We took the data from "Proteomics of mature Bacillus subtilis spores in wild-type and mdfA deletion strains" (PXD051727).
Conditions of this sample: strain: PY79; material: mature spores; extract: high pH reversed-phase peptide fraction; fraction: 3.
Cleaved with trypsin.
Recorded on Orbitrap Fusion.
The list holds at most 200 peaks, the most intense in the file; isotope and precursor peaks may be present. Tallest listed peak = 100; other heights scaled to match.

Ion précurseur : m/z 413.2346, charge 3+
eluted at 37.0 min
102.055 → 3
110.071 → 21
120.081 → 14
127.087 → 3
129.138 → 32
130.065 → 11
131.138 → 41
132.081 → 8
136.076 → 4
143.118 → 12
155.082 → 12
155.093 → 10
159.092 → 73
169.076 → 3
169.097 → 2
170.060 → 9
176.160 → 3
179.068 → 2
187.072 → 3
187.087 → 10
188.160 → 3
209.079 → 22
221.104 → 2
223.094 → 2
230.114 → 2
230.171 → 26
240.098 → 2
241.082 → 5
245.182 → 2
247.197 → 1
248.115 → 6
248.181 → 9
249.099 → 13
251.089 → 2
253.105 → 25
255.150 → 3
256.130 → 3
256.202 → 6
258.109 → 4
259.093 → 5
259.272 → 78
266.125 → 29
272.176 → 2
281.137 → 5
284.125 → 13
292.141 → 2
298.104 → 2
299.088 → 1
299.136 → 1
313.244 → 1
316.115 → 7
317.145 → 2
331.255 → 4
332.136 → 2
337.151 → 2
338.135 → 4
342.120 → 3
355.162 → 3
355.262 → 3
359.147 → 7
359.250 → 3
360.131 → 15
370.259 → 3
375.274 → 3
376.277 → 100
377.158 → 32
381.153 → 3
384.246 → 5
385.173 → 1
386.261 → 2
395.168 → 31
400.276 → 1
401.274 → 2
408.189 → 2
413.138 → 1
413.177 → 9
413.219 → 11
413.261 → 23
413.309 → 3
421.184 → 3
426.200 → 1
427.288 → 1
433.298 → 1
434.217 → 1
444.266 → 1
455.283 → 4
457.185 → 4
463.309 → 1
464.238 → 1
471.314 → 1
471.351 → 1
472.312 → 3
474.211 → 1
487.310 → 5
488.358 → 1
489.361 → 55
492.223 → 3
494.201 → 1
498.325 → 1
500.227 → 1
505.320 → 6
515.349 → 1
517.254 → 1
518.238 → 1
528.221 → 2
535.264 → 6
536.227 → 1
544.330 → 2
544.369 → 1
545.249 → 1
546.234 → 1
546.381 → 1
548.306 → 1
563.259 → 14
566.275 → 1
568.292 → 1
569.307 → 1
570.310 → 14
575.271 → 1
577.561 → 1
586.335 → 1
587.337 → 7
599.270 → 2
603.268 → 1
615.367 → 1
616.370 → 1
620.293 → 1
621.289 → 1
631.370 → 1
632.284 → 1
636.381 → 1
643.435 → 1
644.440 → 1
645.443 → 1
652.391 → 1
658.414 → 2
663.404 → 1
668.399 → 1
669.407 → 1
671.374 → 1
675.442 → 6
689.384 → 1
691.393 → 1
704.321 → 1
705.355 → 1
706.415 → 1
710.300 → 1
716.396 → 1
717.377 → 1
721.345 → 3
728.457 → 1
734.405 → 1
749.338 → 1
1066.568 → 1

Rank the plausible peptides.
HQEPAWLK(tmt) (high)

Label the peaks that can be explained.
376.277 is y1, 159.092 is imm W, 489.361 is y2, 131.138 is reporter ion, 377.158 is b3-H2O, 129.138 is reporter ion, 395.168 is b3, 266.125 is b2, 230.171 is whole tag, 110.071 is imm H, 563.259 is b5, 249.099 is b2-NH3, 675.442 is y3, 535.264 is a5, 248.115 is b2-H2O, 258.109 is int. QE, 492.223 is b4, 102.055 is imm E, 355.162 is int. QEP, 359.250 is y1-NH3, 721.345 is a6, 337.151 is int. QEP-H2O, 658.414 is y3-NH3, 230.114 is int. QE-CO, 240.098 is int. QE-H2O, 245.182 is y2 2+, 169.097 is int. PA, 426.200 is int. QEPA, 749.338 is b6, 545.249 is b5-H2O, 474.211 is b4-H2O, 546.234 is b5-NH3, 471.351 is y2-H2O